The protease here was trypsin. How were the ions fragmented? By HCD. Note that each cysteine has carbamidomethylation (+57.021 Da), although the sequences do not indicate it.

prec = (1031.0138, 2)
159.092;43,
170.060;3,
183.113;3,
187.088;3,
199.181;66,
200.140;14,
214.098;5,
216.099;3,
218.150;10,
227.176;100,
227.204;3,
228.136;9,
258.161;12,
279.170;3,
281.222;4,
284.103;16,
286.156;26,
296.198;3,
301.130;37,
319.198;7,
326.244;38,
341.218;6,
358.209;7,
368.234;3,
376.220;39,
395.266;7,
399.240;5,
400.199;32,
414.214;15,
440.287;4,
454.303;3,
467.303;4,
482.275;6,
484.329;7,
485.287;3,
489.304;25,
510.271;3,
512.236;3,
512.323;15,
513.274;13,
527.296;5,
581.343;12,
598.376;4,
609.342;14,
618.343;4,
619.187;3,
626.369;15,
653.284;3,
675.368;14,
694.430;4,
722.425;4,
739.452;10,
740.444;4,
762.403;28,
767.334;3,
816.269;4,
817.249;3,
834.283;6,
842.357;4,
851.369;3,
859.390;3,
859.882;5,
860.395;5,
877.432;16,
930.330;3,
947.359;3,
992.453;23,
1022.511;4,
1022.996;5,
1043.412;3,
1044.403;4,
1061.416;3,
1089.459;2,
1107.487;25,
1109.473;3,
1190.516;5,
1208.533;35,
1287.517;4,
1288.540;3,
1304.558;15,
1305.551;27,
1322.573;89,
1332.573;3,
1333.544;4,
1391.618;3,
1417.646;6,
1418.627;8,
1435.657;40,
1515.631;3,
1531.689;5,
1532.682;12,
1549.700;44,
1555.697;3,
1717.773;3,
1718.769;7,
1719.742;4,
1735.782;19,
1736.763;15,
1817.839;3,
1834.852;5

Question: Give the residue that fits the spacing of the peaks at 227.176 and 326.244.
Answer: Observed difference: 99.068. Matching residue: valine (V). Residue mass: 99.068.

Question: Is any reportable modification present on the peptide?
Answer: No, there is none to report.

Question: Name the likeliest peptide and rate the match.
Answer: LIVWNINTDDDSGEIGTAK (99%)

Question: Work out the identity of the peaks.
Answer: Imm-W at 159.092; a2 at 199.181; y2-H2O at 200.140; NT internal at 216.099; y2 at 218.150; b2 at 227.176; NI internal at 228.136; VW-CO internal at 258.161; VW internal at 286.156; WN internal at 301.130; y3 at 319.198; b3 at 326.244; y4-H2O at 358.209; y4 at 376.220; IVW internal at 399.240; VWN internal at 400.199; WNI internal at 414.214; a4 at 484.329; y5 at 489.304; b4 at 512.323; a5 at 598.376; b5-NH3 at 609.342; y6 at 618.343; b5 at 626.369; y7 at 675.368; b6-NH3 at 722.425; b6 at 739.452; y8 at 762.403; y16-H2O²⁺ at 859.390; y16-NH3²⁺ at 859.882; y9-NH3 at 860.395; y9 at 877.432; y10 at 992.453; y11 at 1107.487; y12-H2O at 1190.516; y12 at 1208.533; y13-H2O at 1304.558; y13-NH3 at 1305.551; y13 at 1322.573; y14-H2O at 1417.646; y14-NH3 at 1418.627; y14 at 1435.657; y15-H2O at 1531.689; y15-NH3 at 1532.682; y15 at 1549.700; b14-NH3 at 1555.697; y16-H2O at 1717.773; y16-NH3 at 1718.769; y16 at 1735.782; y17 at 1834.852

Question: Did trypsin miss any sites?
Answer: Zero.

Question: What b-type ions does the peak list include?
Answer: b2, b3, b4, b5 and b6.

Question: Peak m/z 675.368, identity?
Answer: The signal at m/z 675.368 is annotated y7: the last 7 residues (GEIGTAK), charge 1+.

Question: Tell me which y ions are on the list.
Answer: y2, y3, y4, y5, y6, y7, y8, y9, y10, y11, y12, y13, y14, y15, y16 and y17.